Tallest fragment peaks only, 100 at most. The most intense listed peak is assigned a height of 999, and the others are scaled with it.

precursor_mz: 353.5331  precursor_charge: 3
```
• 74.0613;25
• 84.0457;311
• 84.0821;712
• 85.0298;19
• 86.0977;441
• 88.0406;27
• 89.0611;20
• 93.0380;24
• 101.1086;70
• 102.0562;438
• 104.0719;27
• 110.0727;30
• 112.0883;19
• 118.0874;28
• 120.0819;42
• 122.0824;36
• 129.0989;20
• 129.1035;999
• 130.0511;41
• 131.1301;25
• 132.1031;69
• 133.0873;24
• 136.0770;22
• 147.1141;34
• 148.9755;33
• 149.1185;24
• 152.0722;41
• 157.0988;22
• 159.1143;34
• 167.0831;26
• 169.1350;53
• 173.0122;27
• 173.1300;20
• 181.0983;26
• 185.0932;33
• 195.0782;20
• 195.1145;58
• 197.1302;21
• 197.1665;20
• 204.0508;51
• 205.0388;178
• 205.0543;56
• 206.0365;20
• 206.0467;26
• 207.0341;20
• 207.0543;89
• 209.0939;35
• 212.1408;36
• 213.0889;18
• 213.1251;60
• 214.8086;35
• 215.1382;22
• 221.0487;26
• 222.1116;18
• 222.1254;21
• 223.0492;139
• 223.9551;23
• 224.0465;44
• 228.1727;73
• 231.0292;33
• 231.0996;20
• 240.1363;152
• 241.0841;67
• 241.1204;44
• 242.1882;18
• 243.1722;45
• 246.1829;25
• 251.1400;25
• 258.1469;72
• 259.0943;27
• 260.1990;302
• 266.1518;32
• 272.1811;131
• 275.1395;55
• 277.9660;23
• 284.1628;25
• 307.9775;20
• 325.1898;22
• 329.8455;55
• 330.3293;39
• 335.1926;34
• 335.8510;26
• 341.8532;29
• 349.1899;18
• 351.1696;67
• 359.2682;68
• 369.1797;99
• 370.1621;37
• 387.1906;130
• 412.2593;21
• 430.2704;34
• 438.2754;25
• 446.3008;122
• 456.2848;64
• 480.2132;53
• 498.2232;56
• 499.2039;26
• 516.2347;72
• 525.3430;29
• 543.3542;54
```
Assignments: 132.1031 = y1 +L | 260.1990 = y2 +K | 359.2682 = y3 +V | 446.3008 = y4 +S | 543.3542 = y5 +P | 272.1811 = y5^2+ | 258.1469 = b2 +KE | 387.1906 = b3 +E | 516.2347 = b4 +E | 242.1882 = y2-18 | 243.1722 = y2-17 | 215.1382 = y4-17^2+ | 525.3430 = y5-18 | 240.1363 = b2-18 | 241.1204 = b2-17 | 369.1797 = b3-18 | 370.1621 = b3-17 | 185.0932 = b3-18^2+ | 498.2232 = b4-18 | 499.2039 = b4-17 | 101.1086 = a1 | 266.1518 = internal PSV-18 | 284.1628 = internal PSV | 412.2593 = internal PSVK | 84.0457 = imm E-18 | 84.0821 = imm K-17 | 86.0977 = imm L/I | 102.0562 = imm E
Peptide call: KEEEPSVKL
How sure: confident
Elemental formula: C46H79N11O17; Precursor mass error: +11.2 ppm; Matched intensity: 50%; Protein's organism: Homo sapiens; Residues the ladder does not order: K1-E2

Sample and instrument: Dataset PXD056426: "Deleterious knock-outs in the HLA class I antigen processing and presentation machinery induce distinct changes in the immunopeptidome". Organism of origin: Homo sapiens. Sample conditions: strain: HAP1; material: cultured cells; extract: HLA class I immunopeptides (W6/32 immunoprecipitation). Undigested sample; no protease applied. Acquired on Q Exactive HF with HCD.